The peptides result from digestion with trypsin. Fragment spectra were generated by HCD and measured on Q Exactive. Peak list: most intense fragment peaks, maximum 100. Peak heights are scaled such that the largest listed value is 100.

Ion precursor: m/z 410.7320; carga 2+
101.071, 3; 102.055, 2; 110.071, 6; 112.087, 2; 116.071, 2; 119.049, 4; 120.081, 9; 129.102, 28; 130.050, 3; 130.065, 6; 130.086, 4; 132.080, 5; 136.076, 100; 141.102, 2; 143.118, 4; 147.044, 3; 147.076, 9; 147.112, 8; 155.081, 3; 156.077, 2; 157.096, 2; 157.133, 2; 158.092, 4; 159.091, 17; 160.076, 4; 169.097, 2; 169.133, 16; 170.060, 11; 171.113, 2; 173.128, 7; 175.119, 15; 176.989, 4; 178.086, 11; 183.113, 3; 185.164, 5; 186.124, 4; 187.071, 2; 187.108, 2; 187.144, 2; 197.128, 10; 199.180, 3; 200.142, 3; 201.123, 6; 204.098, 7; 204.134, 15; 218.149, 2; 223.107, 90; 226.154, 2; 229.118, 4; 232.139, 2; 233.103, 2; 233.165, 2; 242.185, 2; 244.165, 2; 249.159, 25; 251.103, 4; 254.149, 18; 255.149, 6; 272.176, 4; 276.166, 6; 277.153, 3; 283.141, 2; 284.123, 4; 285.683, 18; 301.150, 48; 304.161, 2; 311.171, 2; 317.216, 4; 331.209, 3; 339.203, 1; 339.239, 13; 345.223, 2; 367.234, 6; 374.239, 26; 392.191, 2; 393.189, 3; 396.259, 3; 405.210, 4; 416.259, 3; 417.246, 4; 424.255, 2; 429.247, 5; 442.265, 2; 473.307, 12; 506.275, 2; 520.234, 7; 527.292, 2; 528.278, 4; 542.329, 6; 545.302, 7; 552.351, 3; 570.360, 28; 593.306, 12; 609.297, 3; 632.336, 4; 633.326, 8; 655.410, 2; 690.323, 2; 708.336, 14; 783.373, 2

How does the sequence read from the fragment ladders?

At charge 2+, a precursor m/z of 410.7320 gives a neutral mass of 819.449 Da.

y series, reading in from the C-terminus, initial value water plus a proton (19.018):
y1 147.112: +128.094 = K
y2 204.134: +57.022 = G
y3 317.216: +113.082 = L/I
y4 374.239: +57.023 = G
y5 473.307: +99.068 = V
y6 570.360: +97.053 = P
MH+ - last y ion: 250.10 = a gap that fits C + F, or S + Y (order open)

What the steps support is [250.10]PVGLGK; they leave the rest open. L stands for leucine or isoleucine, which have the same mass.

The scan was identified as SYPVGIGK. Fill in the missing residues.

Gap 250.10 -> SY (250.095)
Calculated mass 819.449 Da; observed 819.449 Da.

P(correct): 99%
Identified fragments:
- y1-H2O, 129.102
- y1-NH3, 130.086
- Y immonium, 136.076
- y1, 147.112
- y2-H2O, 186.124
- y2-NH3, 187.108
- y2, 204.134
- a2, 223.107
- b2, 251.103
- internal-PVG, 254.149
- y6^2+, 285.683
- y3, 317.216
- internal-PVGI, 367.234
- y4, 374.239
- internal-PVGIG, 424.255
- y5, 473.307
- y6, 570.360